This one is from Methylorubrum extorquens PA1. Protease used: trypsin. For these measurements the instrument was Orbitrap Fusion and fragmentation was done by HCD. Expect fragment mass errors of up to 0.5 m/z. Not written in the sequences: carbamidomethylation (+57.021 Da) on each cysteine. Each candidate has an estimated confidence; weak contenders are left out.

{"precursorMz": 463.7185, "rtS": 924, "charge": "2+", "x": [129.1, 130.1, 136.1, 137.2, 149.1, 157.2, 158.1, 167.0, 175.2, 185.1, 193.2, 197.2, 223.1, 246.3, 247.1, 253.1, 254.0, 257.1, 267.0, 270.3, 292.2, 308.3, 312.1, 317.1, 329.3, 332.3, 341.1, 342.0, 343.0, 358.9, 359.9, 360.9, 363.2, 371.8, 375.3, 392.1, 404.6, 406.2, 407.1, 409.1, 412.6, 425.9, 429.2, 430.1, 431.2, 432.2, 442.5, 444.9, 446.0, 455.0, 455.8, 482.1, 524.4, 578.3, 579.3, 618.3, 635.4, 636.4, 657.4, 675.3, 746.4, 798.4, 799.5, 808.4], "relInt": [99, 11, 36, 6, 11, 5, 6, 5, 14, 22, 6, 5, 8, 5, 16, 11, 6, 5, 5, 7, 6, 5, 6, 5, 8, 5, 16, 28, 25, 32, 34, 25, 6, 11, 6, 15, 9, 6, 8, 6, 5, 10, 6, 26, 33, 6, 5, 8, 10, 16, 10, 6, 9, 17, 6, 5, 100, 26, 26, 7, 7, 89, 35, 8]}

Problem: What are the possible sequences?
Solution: KYGWGCR - 99%

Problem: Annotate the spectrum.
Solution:
635.4 → y5
798.4 → y6
136.1 → immonium Y
799.5 → y6 isotope
636.4 → y5 isotope
578.3 → y4
455.0 → parent-H2O++
392.1 → y3
175.2 → y1
579.3 → y4 isotope
292.2 → b2
375.3 → y3-NH3
158.1 → y1-NH3
332.3 → b3-NH3
317.1 → y2-H2O
618.3 → y5-NH3
157.2 → y1-H2O